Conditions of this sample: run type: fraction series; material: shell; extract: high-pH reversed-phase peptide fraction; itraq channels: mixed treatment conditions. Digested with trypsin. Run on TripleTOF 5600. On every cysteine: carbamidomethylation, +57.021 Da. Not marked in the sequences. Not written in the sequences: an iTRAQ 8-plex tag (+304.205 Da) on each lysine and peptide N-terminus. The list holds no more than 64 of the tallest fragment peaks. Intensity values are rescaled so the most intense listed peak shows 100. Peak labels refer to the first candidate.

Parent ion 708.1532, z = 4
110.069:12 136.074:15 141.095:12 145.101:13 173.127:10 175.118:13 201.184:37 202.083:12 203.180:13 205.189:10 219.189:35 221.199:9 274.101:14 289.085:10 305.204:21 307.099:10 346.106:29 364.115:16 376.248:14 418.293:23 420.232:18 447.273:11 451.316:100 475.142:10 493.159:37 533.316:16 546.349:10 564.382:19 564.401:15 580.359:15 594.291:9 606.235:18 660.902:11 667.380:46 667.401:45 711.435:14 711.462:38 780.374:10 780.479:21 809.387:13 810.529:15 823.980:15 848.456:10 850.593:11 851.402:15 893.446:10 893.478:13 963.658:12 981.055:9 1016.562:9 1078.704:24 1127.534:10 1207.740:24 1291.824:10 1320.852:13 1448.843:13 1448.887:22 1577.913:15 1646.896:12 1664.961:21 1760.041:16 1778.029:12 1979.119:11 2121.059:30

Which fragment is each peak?
b1 at 418.293, y1 at 451.316, y2 at 580.359, y3 at 667.401, y4 at 780.479, b9-H2O++ at 823.980, b2 at 850.593, b12-H2O++ at 981.055, b13-H2O++ at 1016.562, b4 at 1078.704, b5 at 1207.740, b7 at 1448.887, b8 at 1577.913, b9 at 1664.961, b10-H2O at 1760.041, b10 at 1778.029, b12 at 1979.119

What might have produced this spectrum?
IKIDELQESLNSAISEK, probability 0.99

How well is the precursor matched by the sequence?
Error -15.0 ppm vs. calculated m/z 708.1639.

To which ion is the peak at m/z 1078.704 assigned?
The peak at m/z 1078.704 is the ion b4, which here means the first 4 residues (IKID), charge 1+.